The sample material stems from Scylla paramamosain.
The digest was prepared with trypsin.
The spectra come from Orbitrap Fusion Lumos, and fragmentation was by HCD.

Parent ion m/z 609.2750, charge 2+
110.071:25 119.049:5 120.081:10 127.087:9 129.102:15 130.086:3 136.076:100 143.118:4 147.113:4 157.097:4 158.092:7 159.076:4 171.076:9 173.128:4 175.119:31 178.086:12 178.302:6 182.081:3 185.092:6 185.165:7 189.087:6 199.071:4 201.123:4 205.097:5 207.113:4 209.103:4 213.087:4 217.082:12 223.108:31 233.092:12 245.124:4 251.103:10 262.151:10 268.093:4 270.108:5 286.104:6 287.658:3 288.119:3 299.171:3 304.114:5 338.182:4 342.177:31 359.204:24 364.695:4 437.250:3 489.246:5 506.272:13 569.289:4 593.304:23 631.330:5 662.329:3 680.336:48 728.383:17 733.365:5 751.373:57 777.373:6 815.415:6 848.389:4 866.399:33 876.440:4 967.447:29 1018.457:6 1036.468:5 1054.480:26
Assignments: 136.076 -> imm Y | 751.373 -> y7 | 680.336 -> y6 | 866.399 -> y8 | 175.119 -> y1 | 223.108 -> a2 | 342.177 -> y3-NH3 | 967.447 -> y9 | 1054.480 -> y10 | 359.204 -> y3 | 593.304 -> y5 | 506.272 -> y4 | 233.092 -> b2-H2O | 217.082 -> internal TD | 251.103 -> b2 | 262.151 -> y2 | 120.081 -> imm F | 171.076 -> internal ST-H2O | 158.092 -> y1-NH3 | 286.104 -> internal STD-H2O | 189.087 -> internal ST | 185.092 -> internal PS | 733.365 -> y7-H2O | 304.114 -> internal STD | 1036.468 -> y10-H2O | 489.246 -> y4-NH3 | 270.108 -> internal TDA-H2O | 157.097 -> internal PS-CO | 245.124 -> y2-NH3 | 159.076 -> internal AS | 199.071 -> internal TD-H2O | 848.389 -> y8-H2O | 662.329 -> y6-H2O | 288.119 -> internal TDA
Peptide matches:
1. YSTDASSFPSR - 99%
Modified residues: none
Molecular formula: C52H76N14O20
Cleavages seen: 10 of 10
Protein match: Probable ATP-dependent RNA helicase DDX46 (O3P69_015446, A0AAW0T5X0)
Position in protein: 1136-1146
Neutral mass: 1216.535 Da